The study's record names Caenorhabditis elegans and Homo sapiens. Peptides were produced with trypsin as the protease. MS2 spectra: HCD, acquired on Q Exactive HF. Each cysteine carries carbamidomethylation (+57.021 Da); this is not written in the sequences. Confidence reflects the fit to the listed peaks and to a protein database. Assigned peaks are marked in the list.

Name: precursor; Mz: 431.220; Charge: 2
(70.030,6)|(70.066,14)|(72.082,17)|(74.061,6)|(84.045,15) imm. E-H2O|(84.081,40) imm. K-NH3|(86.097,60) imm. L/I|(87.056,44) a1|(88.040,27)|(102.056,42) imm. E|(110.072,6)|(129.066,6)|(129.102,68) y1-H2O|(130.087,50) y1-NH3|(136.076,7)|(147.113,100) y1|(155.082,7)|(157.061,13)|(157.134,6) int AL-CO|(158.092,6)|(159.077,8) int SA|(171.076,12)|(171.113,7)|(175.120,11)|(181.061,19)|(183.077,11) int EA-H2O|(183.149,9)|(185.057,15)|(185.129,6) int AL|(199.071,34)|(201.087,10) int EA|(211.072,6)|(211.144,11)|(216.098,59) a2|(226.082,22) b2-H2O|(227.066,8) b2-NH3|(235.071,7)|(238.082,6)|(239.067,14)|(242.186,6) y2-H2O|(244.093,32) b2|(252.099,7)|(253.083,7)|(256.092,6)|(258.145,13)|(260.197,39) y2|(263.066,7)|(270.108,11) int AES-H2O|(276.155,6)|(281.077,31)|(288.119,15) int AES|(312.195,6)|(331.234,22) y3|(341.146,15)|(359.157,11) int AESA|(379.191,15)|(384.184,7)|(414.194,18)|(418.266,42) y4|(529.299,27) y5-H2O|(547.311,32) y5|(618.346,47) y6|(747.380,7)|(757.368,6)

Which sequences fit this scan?
* NEAESALK (very high, 99%)